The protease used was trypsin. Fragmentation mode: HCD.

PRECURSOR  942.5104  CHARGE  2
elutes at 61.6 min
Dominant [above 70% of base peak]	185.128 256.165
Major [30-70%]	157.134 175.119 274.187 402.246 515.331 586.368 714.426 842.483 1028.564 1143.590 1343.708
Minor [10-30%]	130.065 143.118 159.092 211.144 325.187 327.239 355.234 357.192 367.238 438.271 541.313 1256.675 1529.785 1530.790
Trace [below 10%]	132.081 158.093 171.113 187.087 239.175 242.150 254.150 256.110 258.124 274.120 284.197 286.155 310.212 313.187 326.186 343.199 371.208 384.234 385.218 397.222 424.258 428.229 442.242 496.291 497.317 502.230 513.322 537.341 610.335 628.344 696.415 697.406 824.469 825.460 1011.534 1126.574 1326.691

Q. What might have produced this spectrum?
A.
1) ALAVWSLDWQQALQVR, probability 99%

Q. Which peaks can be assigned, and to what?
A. 143.118 [internal AV-CO]; 157.134 [a2]; 158.093 [y1-NH3]; 159.092 [imm W]; 171.113 [internal AV]; 175.119 [y1]; 185.128 [b2]; 242.150 [internal LQ]; 256.110 [internal WS-H2O]; 256.165 [b3]; 274.120 [internal WS]; 274.187 [y2]; 284.197 [internal LAV]; 286.155 [internal VW]; 313.187 [internal QAL]; 327.239 [a4]; 355.234 [b4]; 357.192 [internal AVW]; 384.234 [y3-H2O]; 385.218 [y3-NH3]; 402.246 [y3]; 497.317 [y4-H2O]; 502.230 [internal WSLD]; 513.322 [a5]; 515.331 [y4]; 541.313 [b5]; 586.368 [y5]; 610.335 [b6-H2O]; 628.344 [b6]; 714.426 [y6]; 825.460 [y7-NH3]; 842.483 [y7]; 1011.534 [y8-NH3]; 1028.564 [y8]; 1126.574 [y9-NH3]; 1143.590 [y9]; 1256.675 [y10]; 1326.691 [y11-NH3]; 1343.708 [y11]; 1529.785 [y12]; 1530.790 [y12 13C]

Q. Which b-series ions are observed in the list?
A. b2, b3, b4, b5 and b6.

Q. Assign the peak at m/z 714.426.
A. m/z 714.426 = y6; the last 6 residues (QALQVR), charge 1+.

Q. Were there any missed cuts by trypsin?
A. No, none.

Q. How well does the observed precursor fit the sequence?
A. The computed m/z is 942.5100; the error is therefore +0.5 ppm.